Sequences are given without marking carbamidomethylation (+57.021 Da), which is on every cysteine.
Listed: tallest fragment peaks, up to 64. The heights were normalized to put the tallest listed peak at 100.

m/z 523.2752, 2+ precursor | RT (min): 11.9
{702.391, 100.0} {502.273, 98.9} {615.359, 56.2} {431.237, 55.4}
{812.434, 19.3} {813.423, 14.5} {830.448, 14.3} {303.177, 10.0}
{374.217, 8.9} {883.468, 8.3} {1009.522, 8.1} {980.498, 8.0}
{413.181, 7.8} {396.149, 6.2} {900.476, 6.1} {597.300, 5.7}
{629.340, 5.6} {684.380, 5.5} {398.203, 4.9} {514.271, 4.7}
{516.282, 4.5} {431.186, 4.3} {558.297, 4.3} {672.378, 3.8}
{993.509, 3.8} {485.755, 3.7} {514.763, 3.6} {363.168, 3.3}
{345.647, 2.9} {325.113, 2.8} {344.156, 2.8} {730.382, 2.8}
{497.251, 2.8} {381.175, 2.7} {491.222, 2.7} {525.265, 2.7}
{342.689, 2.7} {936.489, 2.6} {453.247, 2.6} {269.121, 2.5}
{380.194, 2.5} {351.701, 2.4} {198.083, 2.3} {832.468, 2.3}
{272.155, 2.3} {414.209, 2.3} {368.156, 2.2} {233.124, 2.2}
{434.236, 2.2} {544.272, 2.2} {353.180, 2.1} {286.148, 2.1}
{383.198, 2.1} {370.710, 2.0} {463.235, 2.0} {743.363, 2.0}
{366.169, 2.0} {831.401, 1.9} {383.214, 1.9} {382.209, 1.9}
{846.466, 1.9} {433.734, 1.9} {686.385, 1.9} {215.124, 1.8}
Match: GSAQSLAGAGAR
Match confidence: 99%
Modified residues: none
Formula: C41H72N16O16
Calculated monoisotopic mass: 1044.5312 Da
Matched intensity: 79%
Bond coverage: 7 of 11
From protein: Adenosylhomocysteinase (ahcY, Q57AG3)
Location: 263-274
What each peak is:
{702.391, 100.0} [y8] {502.273, 98.9} [y6] {615.359, 56.2} [y7] {431.237, 55.4} [y5]
{812.434, 19.3} [y9-H2O] {813.423, 14.5} [y9-NH3] {830.448, 14.3} [y9] {303.177, 10.0} [y3]
{374.217, 8.9} [y4] {883.468, 8.3} [y10-H2O] {1009.522, 8.1} [unassigned] {980.498, 8.0} [unassigned]
{413.181, 7.8} [b5-H2O] {396.149, 6.2} [unassigned] {900.476, 6.1} [unassigned] {597.300, 5.7} [b7-H2O]
{629.340, 5.6} [unassigned] {684.380, 5.5} [y8-H2O] {398.203, 4.9} [unassigned] {514.271, 4.7} [p-H2O++]
{516.282, 4.5} [a6] {431.186, 4.3} [b5] {558.297, 4.3} [unassigned] {672.378, 3.8} [unassigned]
{993.509, 3.8} [unassigned] {485.755, 3.7} [y11-H2O++] {514.763, 3.6} [p-NH3++] {363.168, 3.3} [unassigned]
{345.647, 2.9} [unassigned] {325.113, 2.8} [unassigned] {344.156, 2.8} [b4] {730.382, 2.8} [unassigned]
{497.251, 2.8} [unassigned] {381.175, 2.7} [unassigned] {491.222, 2.7} [unassigned] {525.265, 2.7} [unassigned]
{342.689, 2.7} [y8-H2O++] {936.489, 2.6} [unassigned] {453.247, 2.6} [unassigned] {269.121, 2.5} [unassigned]
{380.194, 2.5} [unassigned] {351.701, 2.4} [y8++] {198.083, 2.3} [unassigned] {832.468, 2.3} [unassigned]
{272.155, 2.3} [unassigned] {414.209, 2.3} [y5-NH3] {368.156, 2.2} [unassigned] {233.124, 2.2} [unassigned]
{434.236, 2.2} [unassigned] {544.272, 2.2} [b6] {353.180, 2.1} [unassigned] {286.148, 2.1} [y3-NH3]
{383.198, 2.1} [unassigned] {370.710, 2.0} [unassigned] {463.235, 2.0} [unassigned] {743.363, 2.0} [b9]
{366.169, 2.0} [unassigned] {831.401, 1.9} [unassigned] {383.214, 1.9} [unassigned] {382.209, 1.9} [unassigned]
{846.466, 1.9} [unassigned] {433.734, 1.9} [unassigned] {686.385, 1.9} [unassigned] {215.124, 1.8} [unassigned]

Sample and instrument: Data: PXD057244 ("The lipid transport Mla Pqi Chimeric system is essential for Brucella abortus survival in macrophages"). Origin (species): Brucella abortus. Cells lysed with DDM buffer and sonicated; avidin blocking; MpcA-StrepTag affinity purification on MagStrep XT beads; FASP tryptic digestion; LC-MS/MS on a timsTOF Pro. Recorded for this sample: material: cell lysate; extract: Strep-tag affinity pull-down of MpcA (MagStrep XT beads). Cleavage enzyme: trypsin. Data were collected on timsTOF Pro.